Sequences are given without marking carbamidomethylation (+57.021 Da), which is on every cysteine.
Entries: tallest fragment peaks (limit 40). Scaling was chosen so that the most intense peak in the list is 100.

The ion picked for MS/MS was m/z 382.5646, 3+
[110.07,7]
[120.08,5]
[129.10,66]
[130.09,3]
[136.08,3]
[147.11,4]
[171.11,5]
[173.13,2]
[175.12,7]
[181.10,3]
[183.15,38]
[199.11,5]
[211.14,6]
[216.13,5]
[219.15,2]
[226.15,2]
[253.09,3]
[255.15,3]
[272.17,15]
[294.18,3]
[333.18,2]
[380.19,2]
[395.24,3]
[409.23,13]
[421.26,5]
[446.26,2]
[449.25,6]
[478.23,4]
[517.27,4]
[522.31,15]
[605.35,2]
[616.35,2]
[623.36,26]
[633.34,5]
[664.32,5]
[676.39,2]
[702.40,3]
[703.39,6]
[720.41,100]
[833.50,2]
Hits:
- SKPIPTLHPR	98%
Elemental formula: C52H88N16O13
Calculated mass: 1144.6717 Da
Backbone bonds with an ion: 8 of 9
Neutral mass: 1144.672 Da
Order not fixed by the main ion series: S1-K2
Peak identities:
m/z 175.12: y1+
m/z 272.17: y2+
m/z 409.23: y3+
m/z 522.31: y4+
m/z 623.36: y5+
m/z 720.41: y6+
m/z 833.50: y7+
m/z 216.13: b2+
m/z 255.15: y2-NH3+
m/z 605.35: y5-H2O+
m/z 702.40: y6-H2O+
m/z 703.39: y6-NH3+
m/z 199.11: b2-NH3+
m/z 183.15: int(PI-CO)
m/z 211.14: int(PI)
m/z 226.15: int(KP)
m/z 449.25: int(PTLH)
m/z 110.07: imm H

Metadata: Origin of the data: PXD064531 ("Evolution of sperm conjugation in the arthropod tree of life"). Conditions of this sample: organism: Cuerna striata; material: spermatostyles (pooled from several males); extract: SDS-PAGE gel slice, in-gel tryptic digest; fraction: gel slice 3. Protease for the digest: trypsin. Measured on Orbitrap Fusion Lumos.